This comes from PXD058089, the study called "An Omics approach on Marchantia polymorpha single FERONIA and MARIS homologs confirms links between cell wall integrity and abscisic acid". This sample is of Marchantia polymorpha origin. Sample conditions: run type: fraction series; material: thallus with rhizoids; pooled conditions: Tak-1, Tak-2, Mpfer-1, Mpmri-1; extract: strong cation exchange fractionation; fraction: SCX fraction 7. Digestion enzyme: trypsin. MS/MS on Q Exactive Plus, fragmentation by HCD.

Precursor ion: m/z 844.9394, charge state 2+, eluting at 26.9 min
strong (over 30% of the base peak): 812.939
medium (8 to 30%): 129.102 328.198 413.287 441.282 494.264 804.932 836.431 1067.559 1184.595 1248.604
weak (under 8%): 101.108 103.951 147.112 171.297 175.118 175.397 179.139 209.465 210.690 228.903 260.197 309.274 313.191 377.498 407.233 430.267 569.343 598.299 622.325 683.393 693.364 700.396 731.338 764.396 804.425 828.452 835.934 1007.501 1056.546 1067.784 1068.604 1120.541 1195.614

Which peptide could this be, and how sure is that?
KAGAIGANNQAAQSM(+15.99)LK (near certain, 99%)

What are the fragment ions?
a1 = 101.108 | y1-H2O = 129.102 | y1 = 147.112 | y2 = 260.197 | b4 = 328.198 | y3 = 407.233 | a5 = 413.287 | y4-CH4SO = 430.267 | b5 = 441.282 | y4 = 494.264 | b7 = 569.343 | y5 = 622.325 | b8 = 683.393 | y6 = 693.364 | y7-CH4SO = 700.396 | y7 = 764.396 | precursor-CH4SO^2+ = 812.939 | y8-CH4SO = 828.452 | precursor-H2O^2+ = 835.934 | precursor-NH3^2+ = 836.431 | y10-CH4SO = 1056.546 | b12 = 1067.559 | y10 = 1120.541 | y12-CH4SO = 1184.595 | b13 = 1195.614 | y12 = 1248.604

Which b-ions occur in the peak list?
b4, b5, b7, b8, b12 and b13.

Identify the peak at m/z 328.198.
You are looking at b4 at m/z 328.198, which corresponds to the first 4 residues (KAGA), charge 1+.

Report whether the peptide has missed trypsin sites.
1: after K1.

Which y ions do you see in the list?
y1, y2, y3, y4, y5, y6, y7, y10 and y12.